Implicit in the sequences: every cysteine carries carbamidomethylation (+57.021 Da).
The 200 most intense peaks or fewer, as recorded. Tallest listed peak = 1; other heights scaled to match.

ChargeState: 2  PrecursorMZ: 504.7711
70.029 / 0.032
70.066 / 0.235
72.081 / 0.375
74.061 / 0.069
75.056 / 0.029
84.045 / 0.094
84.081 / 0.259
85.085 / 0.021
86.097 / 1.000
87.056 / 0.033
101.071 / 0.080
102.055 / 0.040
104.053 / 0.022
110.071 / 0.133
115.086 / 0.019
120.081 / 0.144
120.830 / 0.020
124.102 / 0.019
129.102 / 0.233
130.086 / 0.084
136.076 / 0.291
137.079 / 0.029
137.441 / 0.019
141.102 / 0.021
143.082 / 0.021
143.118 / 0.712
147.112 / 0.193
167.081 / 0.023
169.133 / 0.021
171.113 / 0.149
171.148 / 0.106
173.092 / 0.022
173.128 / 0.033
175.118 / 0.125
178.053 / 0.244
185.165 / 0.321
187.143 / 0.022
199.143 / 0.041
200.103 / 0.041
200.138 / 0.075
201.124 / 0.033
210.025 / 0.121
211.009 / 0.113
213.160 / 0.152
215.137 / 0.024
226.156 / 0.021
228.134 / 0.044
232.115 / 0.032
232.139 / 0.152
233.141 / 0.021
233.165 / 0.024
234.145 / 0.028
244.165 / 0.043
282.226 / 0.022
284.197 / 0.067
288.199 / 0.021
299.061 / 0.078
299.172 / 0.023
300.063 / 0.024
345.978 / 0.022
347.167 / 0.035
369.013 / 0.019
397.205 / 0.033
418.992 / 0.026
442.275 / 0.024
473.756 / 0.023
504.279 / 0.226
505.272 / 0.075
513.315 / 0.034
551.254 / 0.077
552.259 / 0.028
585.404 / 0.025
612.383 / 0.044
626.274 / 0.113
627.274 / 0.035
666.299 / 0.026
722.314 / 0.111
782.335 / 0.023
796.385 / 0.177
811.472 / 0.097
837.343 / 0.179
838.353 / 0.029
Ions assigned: 86.097 -> imm(L/I), 72.081 -> imm(V), 185.165 -> a2, 136.076 -> imm(Y), 84.081 -> imm(K-NH3), 129.102 -> y1-H2O, 147.112 -> y1, 796.385 -> y8, 213.160 -> b2, 626.274 -> y6, 130.086 -> y1-NH3, 551.254 -> y5-H2O, 284.197 -> b3, 228.134 -> int. AVG, 627.274 -> y6+i, 397.205 -> y3, 137.079 -> imm(Y)+i, 552.259 -> y5-H2O+i, 234.145 -> y2, 85.085 -> imm(K-NH3)+i
Peptide matches:
  IVAVGGDYSK (prob. 0.99)
Modified residues: none; Molecular formula: C45H73N11O15; Intensity explained: 45%; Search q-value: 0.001; Observed mass: 1007.528 Da

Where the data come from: Protease used: trypsin. Spectra were acquired on Q Exactive HF.